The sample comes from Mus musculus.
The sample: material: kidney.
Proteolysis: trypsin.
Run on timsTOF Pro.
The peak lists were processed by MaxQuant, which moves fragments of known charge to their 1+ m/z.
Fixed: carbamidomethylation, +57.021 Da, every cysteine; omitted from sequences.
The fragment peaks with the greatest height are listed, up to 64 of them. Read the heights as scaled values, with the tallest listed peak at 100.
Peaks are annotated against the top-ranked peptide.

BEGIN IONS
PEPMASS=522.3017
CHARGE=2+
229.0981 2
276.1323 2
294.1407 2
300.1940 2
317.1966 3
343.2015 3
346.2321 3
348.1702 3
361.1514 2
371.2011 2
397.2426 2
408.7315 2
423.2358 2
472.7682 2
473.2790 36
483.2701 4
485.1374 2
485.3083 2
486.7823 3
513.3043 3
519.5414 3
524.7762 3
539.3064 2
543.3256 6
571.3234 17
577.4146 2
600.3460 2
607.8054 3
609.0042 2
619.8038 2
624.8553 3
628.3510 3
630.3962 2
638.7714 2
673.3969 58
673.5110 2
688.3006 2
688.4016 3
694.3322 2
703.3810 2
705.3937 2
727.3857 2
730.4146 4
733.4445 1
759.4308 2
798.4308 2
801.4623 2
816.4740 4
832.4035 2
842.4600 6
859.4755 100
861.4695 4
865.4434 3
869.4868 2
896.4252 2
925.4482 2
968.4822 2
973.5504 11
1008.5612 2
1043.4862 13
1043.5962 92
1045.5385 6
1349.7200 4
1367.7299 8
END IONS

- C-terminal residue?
  Residue: arginine (R).

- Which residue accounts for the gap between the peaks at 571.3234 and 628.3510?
  The residue matching the gap of 57.0276 is glycine (G), residue mass 57.0215.

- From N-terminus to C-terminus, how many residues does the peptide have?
  Its length is 9 residues.

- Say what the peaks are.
  317.1966: y3
473.2790: y5
673.3969: y6
859.4755: y7
486.7823: y8^2+
371.2011: b3
571.3234: b4
628.3510: b5
869.4868: b8
842.4600: y7-NH3
543.3256: a4
600.3460: a5
513.3043: precursor-H2O^2+
1043.5962: precursor

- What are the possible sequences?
  ALWK(+72.02)GVAAR, probability 90%

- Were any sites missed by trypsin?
  It has none.

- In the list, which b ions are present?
  b3, b4, b5 and b8.

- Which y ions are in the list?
  y3, y5, y6, y7 and y8.

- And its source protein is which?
  Electrogenic aspartate/glutamate antiporter SLC25A13, mitochondrial (Slc25a13, Q9QXX4), residues 578 to 586.